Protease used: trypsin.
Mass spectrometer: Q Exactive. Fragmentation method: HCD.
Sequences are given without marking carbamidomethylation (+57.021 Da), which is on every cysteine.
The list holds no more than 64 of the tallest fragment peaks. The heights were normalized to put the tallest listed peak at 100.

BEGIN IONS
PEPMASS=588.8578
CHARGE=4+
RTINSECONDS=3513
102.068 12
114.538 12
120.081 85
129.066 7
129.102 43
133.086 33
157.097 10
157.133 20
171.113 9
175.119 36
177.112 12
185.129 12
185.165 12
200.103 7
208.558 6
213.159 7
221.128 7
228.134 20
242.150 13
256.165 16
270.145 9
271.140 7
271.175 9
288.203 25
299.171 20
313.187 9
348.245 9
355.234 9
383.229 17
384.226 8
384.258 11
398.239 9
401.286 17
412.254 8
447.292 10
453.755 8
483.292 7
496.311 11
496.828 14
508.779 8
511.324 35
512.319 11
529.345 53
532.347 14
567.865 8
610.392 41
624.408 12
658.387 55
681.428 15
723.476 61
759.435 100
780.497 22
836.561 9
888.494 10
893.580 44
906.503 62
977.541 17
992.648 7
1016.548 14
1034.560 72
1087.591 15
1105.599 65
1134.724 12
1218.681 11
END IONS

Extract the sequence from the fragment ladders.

A precursor at m/z 588.8578 with charge 4+ means a neutral mass of 2351.402 Da.

Take water plus a proton (19.018) as the start and read the y series from the C-terminus:
y1 175.119: +156.101 = R
y2 288.203: +113.084 = L/I
y3 401.286: +113.083 = L/I
y4 529.345: +128.059 = Q
y5 658.387: +129.042 = E
y6 759.435: +101.048 = T
y7 906.503: +147.068 = F
y8 977.541: +71.038 = A
y9 1034.560: +57.019 = G
y10 1105.599: +71.039 = A
y11 1218.681: +113.082 = L/I
MH+ exceeds the last y ion by 1133.73, corresponding to a gap (residues unknown)

b series, N-terminal end first, starting from the mass of a proton (1.007):
b2 213.159: +212.152 = a gap that may be L/I + V (this step gives no order)
b? 610.392: +397.233 = a gap (residues unknown)
b? 723.476: +113.084 = L/I
b? 836.561: +113.085 = L/I
b? 893.580: +57.019 = G
b? 992.648: +99.068 = V
b? 1134.724: +142.076 = perhaps A + A

Putting the steps together: <gap 212.152><gap 397.233>LLGV<gap 142.076>LAGAFTEQLLR. This is not a full sequence. Read L as L or I.

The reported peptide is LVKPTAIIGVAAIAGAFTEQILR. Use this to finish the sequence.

212.152 Da is LV, whose residues add up to 212.152.
397.233 Da is KPTA, whose residues add up to 397.233.
142.076 Da is AA, whose residues add up to 142.074.
Total: 2351.394 Da calculated, 2351.402 Da from the precursor.

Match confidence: 0.99
Peaks accounted for: y6 = 759.44, immonium F = 120.08, y9 = 1034.56, y10 = 1105.60, y7 = 906.50, b7 = 723.48, y5 = 658.39, y4 = 529.35, b9 = 893.58, int(GV-CO) = 129.10, b6 = 610.39, y1 = 175.12, y2 = 288.20, int(GVA) = 228.13, int(GVAA) = 299.17, int(AI-CO) = 157.13, int(PTAI) = 383.23, y3 = 401.29, y8 = 977.54, int(AAI) = 256.17, y10-H2O = 1087.59, y9-H2O = 1016.55, b11++ = 532.35, b10++ = 496.83, int(QI) = 242.15, int(AI) = 185.13, b12 = 1134.72, a2 = 185.17, b13++ = 624.41, int(PTAII) = 496.31, y4-NH3 = 512.32, y11 = 1218.68, y3-NH3 = 384.26, int(GV) = 157.10, b9++ = 447.29, y7-H2O = 888.49, int(IG) = 171.11, b8 = 836.56, int(AIAG) = 313.19, y2-NH3 = 271.18, int(QIL) = 355.23, int(PTA) = 270.15, int(KPTA) = 398.24, y7++ = 453.76, y9-H2O++ = 508.78, b12++ = 567.87, int(AGA) = 200.10, int(AG) = 129.07, b10 = 992.65, b2 = 213.16